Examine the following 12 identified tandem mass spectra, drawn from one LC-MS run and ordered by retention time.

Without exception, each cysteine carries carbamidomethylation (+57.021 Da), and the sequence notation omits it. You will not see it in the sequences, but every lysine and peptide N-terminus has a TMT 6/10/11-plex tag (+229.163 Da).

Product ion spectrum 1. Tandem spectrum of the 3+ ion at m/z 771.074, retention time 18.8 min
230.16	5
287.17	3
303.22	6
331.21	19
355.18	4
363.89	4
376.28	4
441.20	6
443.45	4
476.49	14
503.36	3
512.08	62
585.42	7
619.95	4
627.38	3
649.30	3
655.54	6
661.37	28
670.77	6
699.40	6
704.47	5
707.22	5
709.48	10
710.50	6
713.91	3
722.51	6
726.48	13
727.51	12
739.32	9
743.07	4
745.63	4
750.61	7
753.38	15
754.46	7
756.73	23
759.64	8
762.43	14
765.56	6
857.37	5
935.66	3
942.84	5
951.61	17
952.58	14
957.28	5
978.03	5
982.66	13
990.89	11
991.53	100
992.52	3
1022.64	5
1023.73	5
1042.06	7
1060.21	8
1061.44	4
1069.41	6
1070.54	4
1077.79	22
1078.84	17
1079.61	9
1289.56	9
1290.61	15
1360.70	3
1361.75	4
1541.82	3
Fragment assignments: y1 +K 376.28, y4 +PPR 726.48, y4^2 363.89, y6 +PQ 951.61, y7 +A 1022.64, y7^2 512.08, y9^2 +SE 619.95, y11^2 +ST 713.91, y18^2 990.89, b1 +T 331.21, b12 1289.56, b13 +A 1360.70, y4-NH3 709.48, b6-H2O 753.38, a1 303.22, y6^2 or y11^3 476.49, y18^3 or y10-H2O^2 661.37, y4-NH3 M+1 710.50, b6-H2O M+1 754.46
Possible sequences:
#1 TPGNGDGGSTSEAPQPPRK (99%)
Formula: C91[13C]8H161N27[15N]2O34 | Backbone bonds with an ion: 7 of 18 | Observed mass: 2310.200 Da | Order taken from the database: P2-G8, S9-T10, S11-E12, P14-Q15, P16-R18

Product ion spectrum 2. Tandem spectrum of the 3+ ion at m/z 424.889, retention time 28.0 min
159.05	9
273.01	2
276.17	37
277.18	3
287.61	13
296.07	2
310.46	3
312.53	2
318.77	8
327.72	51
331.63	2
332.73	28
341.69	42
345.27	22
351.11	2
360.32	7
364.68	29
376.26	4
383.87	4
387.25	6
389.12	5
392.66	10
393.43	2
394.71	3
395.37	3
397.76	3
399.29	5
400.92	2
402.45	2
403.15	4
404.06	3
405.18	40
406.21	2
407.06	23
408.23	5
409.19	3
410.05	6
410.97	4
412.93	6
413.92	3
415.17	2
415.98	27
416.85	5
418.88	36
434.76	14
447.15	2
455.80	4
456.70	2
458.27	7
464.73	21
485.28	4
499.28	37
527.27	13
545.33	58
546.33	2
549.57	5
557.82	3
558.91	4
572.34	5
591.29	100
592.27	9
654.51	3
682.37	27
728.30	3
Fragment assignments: y2 +TR 276.17, y3 +E 405.18, y4 +W 591.29, y5 +H 728.30, y5^2 364.68, y7^2 +LS 464.73, b1 +D 345.27, b2 +L 458.27, b3 +S 545.33, b4 +H 682.37, b4^2 341.69, b5^2 +W 434.76, b6^2 +E 499.28, y3-H2O 387.25, b3-H2O 527.27, b4-H2O^2 332.73, y4-NH3^2 or y4-H2O^2 287.61, parent-H2O^3 418.88, immonium W 159.05, y3 M+1 406.21, b3 M+1 546.33, y4 M+1 592.27
Possible sequences:
#1 DLSHWETR (99%)
Formula: C53[13C]4H86N15[15N]O17 | Backbone bonds with an ion: 6 of 7 | Observed mass: 1271.645 Da | Order taken from the database: T7-R8

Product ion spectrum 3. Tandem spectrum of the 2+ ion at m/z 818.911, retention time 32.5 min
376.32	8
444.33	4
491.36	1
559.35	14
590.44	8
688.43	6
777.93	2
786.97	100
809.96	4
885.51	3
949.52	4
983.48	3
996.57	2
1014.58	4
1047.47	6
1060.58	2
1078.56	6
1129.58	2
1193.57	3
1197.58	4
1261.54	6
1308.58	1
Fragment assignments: y1 +K 376.32, y2 +D 491.36, y3 +V 590.44, y6 +PM(ox)D 949.52, y7 +E 1078.56, y8 +D 1193.57, y9 +D 1308.58, b2 +VD 444.33, b3 +D 559.35, b7 1047.47, b9 +VD 1261.54, y7-H2O 1060.58, parent-H2O^2 809.96
Possible sequences:
#1 VDDEPM(ox)DVDK (99%)
Formula: C63[13C]8H115N13[15N]2O26S | Backbone bonds with an ion: 7 of 9 | Observed mass: 1635.807 Da | Order taken from the database: P5-D7

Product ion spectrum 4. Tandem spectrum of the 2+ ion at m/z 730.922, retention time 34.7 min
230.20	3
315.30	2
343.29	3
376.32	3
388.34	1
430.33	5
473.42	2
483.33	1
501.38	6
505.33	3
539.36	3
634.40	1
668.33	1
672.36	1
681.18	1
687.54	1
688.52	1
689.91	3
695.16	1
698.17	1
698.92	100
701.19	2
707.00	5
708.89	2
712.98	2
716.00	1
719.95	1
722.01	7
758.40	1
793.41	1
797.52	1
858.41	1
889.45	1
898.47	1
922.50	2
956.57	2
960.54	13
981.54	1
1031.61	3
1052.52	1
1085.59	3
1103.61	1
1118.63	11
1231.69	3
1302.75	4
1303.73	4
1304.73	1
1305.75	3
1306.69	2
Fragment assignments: y1 +K 376.32, y2 +E 505.33, y3 +E 634.40, y6 +PTQ 960.54, y7 +A 1031.61, y8 +S 1118.63, b1 +I 343.29, b2 +S 430.33, b3 +A 501.38, b7 956.57, b8 +E 1085.59, a1 315.30, parent-H2O^2 722.01
Possible sequences:
#1 ISAPTQEEK (99%)
Formula: C58[13C]8H111N13[15N]2O21 | Backbone bonds with an ion: 6 of 8 | Observed mass: 1459.829 Da | Order taken from the database: P4-Q6

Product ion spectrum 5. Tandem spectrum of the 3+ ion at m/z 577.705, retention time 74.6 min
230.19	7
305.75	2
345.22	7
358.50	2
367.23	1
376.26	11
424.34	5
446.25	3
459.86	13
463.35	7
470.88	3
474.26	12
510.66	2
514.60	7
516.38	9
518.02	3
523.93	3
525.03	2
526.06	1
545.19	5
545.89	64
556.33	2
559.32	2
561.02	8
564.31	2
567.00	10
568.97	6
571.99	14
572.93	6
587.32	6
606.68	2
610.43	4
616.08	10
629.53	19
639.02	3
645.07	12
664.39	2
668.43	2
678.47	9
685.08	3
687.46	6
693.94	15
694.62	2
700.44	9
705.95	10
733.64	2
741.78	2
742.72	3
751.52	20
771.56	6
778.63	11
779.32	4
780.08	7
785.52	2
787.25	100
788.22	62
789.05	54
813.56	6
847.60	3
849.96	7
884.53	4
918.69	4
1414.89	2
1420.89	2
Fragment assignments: y1 +K 376.26, y2 +K 733.64, y3 +N 847.60, y3^2 424.34, y4 +A 918.69, y4^2 459.86, y5^2 +L 516.38, y7^2 +IL 629.53, y8^2 +E 693.94, b1 +D 345.22, b2 +E 474.26, b3 +I 587.32, b4 +L 700.44, b5 +L 813.56, b6 +A 884.53, b8^2 +NK 678.47, y8-H2O^2 685.08, a2 446.25, parent-H2O^3 571.99
Possible sequences:
#1 DEILLANKK (99%)
Formula: C70[13C]12H142N15[15N]3O21 | Backbone bonds with an ion: 8 of 8 | Observed mass: 1730.093 Da | Order taken from the database: none

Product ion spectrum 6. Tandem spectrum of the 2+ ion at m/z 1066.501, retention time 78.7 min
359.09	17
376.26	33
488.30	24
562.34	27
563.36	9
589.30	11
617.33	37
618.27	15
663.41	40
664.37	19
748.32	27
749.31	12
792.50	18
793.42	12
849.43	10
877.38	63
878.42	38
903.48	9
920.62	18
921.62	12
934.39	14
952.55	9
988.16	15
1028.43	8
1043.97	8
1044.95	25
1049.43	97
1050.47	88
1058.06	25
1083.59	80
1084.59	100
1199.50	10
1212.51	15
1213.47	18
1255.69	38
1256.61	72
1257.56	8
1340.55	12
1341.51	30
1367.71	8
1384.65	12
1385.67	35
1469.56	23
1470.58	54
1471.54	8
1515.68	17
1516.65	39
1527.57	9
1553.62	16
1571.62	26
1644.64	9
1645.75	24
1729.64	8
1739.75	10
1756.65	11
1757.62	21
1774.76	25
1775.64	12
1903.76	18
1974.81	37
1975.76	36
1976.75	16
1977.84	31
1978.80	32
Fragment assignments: y1 +K 376.26, y2 +W 562.34, y3 +T 663.41, y4 +E 792.50, y5 +Q 920.62, y6 +Y 1083.59, y8 +GD 1255.69, y9 +E 1384.65, y10 +M 1515.68, y11 +E 1644.64, b1 +E 359.09, b2 +E 488.30, b3 +E 617.33, b4 +M 748.32, b5 +E 877.38, b6 +G 934.39, b7 +D 1049.43, b8 +Y 1212.51, b9 +Q 1340.55, b10 +E 1469.56, b12 +TW 1756.65, y5-NH3 903.48, y9-NH3 1367.71, b11-NH3 1553.62, b12-NH3 1739.75, a3 589.30, a5 849.43, y2 M+1 563.36, b3 M+1 618.27, y3 M+1 664.37, b4 M+1 749.31, y4 M+1 793.42, b5 M+1 878.42, y5 M+1 921.62
Possible sequences:
#1 EEEMEGDYQETWK (99%)
Formula: C87[13C]8H140N18[15N]2O33S | Backbone bonds with an ion: 12 of 12 | Observed mass: 2130.987 Da | Order taken from the database: none

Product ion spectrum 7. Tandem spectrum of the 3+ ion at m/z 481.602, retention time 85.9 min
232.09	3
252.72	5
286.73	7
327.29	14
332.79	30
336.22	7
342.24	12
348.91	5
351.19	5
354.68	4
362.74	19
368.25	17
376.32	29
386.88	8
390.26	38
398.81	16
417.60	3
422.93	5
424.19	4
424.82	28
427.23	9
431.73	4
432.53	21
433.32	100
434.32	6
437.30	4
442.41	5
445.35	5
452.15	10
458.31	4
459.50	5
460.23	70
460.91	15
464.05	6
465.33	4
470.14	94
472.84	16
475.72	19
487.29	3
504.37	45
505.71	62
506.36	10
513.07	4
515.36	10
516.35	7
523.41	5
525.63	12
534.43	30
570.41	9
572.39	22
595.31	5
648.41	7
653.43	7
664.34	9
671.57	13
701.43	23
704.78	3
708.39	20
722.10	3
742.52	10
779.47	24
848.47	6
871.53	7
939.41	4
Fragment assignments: y1 +K 376.32, y2 +G 433.32, y3 +A 504.37, y3^2 252.72, y4 +C 664.34, y4^2 332.79, y5^2 +A 368.25, y6 +I 848.47, y6^2 424.82, b3 +SMF 595.31, b4 +I 708.39, b5 +A 779.47, b5^2 390.26, b6 +C 939.41, b6^2 470.14, b7^2 +A 505.71, b8^2 +G 534.43, y3-NH3 487.29, parent-H2O^3 475.72, y2 M+1 434.32
Possible sequences:
#1 SMFIACAGK (99%)
Formula: C58[13C]8H109N13[15N]2O16S2 | Backbone bonds with an ion: 6 of 8 | Observed mass: 1441.784 Da | Order taken from the database: S1-F3

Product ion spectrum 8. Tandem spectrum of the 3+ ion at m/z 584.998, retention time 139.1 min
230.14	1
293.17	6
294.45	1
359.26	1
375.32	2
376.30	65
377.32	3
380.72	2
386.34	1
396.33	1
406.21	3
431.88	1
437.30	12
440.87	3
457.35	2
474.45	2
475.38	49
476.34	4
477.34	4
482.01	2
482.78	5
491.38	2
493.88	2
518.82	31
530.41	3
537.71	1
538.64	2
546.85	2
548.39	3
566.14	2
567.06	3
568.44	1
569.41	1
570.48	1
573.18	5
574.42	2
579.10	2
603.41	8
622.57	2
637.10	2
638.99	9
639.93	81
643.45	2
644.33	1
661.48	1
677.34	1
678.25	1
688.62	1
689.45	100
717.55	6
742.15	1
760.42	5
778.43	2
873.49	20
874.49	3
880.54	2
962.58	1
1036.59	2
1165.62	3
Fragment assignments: y1 +K 376.30, y2 +V 475.38, y4 +EL 717.55, y5 +Y 880.54, y5^2 440.87, b5 760.42, b5^2 380.72, b6 +L 873.49, b6^2 437.30, b7 +Y 1036.59, b7^2 518.82, b8 +E 1165.62, b9^2 +L 639.93, b10^2 or b4 689.45, parent-H2O^3 579.10, y1 M+1 377.32, y2 M+1 476.34, b6 M+1 874.49
Possible sequences:
#1 DSEQALYELVK (99%)
Formula: C73[13C]8H131N15[15N]2O25 | Backbone bonds with an ion: 6 of 10 | Observed mass: 1751.972 Da | Order taken from the database: D1-A5

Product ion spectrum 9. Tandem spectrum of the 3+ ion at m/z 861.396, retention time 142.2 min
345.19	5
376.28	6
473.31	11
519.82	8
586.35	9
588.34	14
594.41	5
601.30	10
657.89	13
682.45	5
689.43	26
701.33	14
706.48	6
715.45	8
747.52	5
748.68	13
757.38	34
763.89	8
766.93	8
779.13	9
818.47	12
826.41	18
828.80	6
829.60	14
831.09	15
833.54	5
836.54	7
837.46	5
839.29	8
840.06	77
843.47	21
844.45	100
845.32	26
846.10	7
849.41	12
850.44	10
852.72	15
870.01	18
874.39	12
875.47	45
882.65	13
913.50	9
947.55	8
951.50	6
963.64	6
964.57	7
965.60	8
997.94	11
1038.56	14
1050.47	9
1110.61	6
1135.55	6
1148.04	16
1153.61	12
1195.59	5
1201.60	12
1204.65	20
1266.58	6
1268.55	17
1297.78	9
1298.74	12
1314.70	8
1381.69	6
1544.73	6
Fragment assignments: y4 473.31, y5 +D 588.34, y6 +T 689.43, y7 +E 818.47, y8 +G 875.47, y10 +DY 1153.61, y11 +D 1268.55, y12 +L 1381.69, y15^2 +PPY 870.01, b3 +GCF 594.41, b4 +Y 757.38, b5 +S 844.45, b8 +PPY 1201.60, b8^2 601.30, b9 +L 1314.70, b9^2 657.89, b10^2 +D 715.45, b14^2 947.55, b15^2 +T 997.94, b18^2 +DQG 1148.04, b19^2 +L 1204.65, y10-H2O 1135.55, y12-H2O^2 682.45, b5-H2O 826.41, b10-H2O^2 706.48, b17-H2O^2 1110.61, b19-H2O^2 1195.59, y16^2 or a6 913.50, y9 or b7 1038.56, b5 M+1 845.32
Possible sequences:
#1 GCFYSPPYLDDYGETDQGLR (99%)
Formula: C112[13C]4H165N26[15N]O38S | Backbone bonds with an ion: 13 of 19 | Observed mass: 2581.166 Da | Order taken from the database: G1-F3, P6-Y8, D11-Y12, Q17-G18

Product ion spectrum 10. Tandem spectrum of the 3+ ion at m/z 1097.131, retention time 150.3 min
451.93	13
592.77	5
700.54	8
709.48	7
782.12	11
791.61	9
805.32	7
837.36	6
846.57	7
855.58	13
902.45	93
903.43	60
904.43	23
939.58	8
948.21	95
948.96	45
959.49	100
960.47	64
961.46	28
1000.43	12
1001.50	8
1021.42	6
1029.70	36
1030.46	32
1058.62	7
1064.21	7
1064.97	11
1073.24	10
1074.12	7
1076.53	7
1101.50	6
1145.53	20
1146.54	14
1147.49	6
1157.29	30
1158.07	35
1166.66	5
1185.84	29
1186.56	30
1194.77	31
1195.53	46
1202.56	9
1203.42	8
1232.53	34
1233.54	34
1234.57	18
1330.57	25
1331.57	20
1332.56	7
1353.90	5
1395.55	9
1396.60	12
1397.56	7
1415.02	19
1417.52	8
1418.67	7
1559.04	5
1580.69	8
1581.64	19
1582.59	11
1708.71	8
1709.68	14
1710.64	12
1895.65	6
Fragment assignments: y6 805.32, y7 +P 902.45, y7^2 451.93, y8 +G 959.49, y9 +W 1145.53, y10 +S 1232.53, y11 +Y 1395.55, y12 +W 1581.64, y12^2 791.61, y13 +Q 1709.68, y13^2 855.58, y22^2 1415.02, b5 837.36, b6 +Y 1000.43, b7 +T 1101.50, b8 +T 1202.56, b9 +Q 1330.57, b10 +S 1417.52, b10^2 709.48, b11 +Y 1580.69, b12 +Q 1708.71, b13^2 +W 948.21, b14^2 +Y 1029.70, b15^2 +S 1073.24, b17^2 +WG 1194.77, b16-H2O^2 1157.29, y7 M+1 903.43, y8 M+1 960.47, b6 M+1 1001.50, y9 M+1 1146.54, b8 M+1 1203.42, b9 M+1 1331.57, b10 M+1 1418.67, y12 M+1 1582.59, y13 M+1 1710.64
Possible sequences:
#1 ACESCYTTQSYQWYSWGPPNMQCR (99%)
Formula: C139[13C]4H202N37[15N]O44S4 | Backbone bonds with an ion: 15 of 23 | Observed mass: 3288.371 Da | Order taken from the database: A1-C2, E3-C5, P19-R24

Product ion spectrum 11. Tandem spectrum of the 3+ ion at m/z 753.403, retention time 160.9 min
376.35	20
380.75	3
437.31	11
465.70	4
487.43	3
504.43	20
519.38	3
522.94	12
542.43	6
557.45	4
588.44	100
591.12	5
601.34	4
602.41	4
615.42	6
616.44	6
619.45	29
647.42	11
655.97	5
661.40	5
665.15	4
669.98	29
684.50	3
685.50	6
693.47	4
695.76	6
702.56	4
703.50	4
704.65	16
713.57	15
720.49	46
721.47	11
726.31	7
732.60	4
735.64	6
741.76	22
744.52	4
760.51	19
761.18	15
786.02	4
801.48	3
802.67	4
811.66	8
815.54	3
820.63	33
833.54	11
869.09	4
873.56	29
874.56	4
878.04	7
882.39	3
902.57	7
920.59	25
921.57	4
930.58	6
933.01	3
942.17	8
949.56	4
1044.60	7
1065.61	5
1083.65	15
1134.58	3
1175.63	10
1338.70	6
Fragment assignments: y1 +K 376.35, y2 +Q 504.43, y3 +D 619.45, y4 +T 720.49, y5 +L 833.54, y6 +S 920.59, y7 +Y 1083.65, y7^2 542.43, y9^2 +NM 665.15, y10^2 +G 693.47, b3 +M(ox)AA 519.38, b4 +Q 647.42, b5 +I 760.51, b6 +I 873.56, b6^2 437.31, b7 +G 930.58, b8 +N 1044.60, b8^2 522.94, b9 +M 1175.63, b9^2 588.44, b10 +Y 1338.70, b10^2 669.98, b11^2 +S 713.57, b13^2 +LT 820.63, b14^2 +D 878.04, y2-NH3 487.43, y3-H2O 601.34, y4-H2O 702.56, y5-H2O 815.54, y7-H2O 1065.61, b11-H2O^2 704.65, b12-H2O^2 761.18, b13-H2O^2 811.66, b14-H2O^2 869.09, y4 M+1 721.47, b6 M+1 874.56, y6 M+1 921.57
Possible sequences:
#1 M(ox)AAQIIGNMYSLTDQK (99%)
Formula: C92[13C]8H166N22[15N]2O30S2 | Backbone bonds with an ion: 13 of 15 | Observed mass: 2257.187 Da | Order taken from the database: M1-A3

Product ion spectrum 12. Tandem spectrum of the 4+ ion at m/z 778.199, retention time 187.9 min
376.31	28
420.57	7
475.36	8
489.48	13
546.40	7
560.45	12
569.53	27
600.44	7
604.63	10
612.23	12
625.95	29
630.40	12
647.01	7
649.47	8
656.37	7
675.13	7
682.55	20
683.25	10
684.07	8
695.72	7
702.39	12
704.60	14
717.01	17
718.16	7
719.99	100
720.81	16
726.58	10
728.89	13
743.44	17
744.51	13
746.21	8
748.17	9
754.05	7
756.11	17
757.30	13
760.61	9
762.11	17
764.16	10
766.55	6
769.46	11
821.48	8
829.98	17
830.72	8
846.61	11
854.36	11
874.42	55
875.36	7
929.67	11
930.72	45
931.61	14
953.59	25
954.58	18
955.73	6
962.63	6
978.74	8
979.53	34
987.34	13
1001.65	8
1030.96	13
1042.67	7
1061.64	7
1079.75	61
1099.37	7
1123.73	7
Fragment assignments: y1 +K 376.31, y2 +I 489.48, y5 +LED 846.61, y11^2 874.42, y12^2 +I 930.72, y13^2 +L 987.34, y15^2 +SH 1099.37, b4 743.44, b8^2 569.53, b9^2 +L 625.95, b10^2 +I 682.55, b16-H2O^2 1123.73
Possible sequences:
#1 QQQEGLSHLISIIKDDLEDIK (95%)
Formula: C129[13C]12H236N31[15N]3O43 | Backbone bonds with an ion: 8 of 20 | Observed mass: 3108.767 Da | Order taken from the database: Q1-E4, G5-L6, S7-H8, S11-D16, L17-D19

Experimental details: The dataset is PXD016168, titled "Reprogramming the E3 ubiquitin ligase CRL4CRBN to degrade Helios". Derived from Homo sapiens. The sample: run type: fraction series; strain: Jurkat; material: cells; health: T-cell acute lymphoblastic leukemia cell line; time: 4 hours; tmt channels: vehicle (DMSO) x3, ALV1 1 µM, ALV2 1 µM; fraction: 9. The digest was prepared with trypsin. For these measurements the instrument was Orbitrap Fusion Lumos and fragmentation was done by CID. MS2 resolution: low (0.5 m/z tolerance).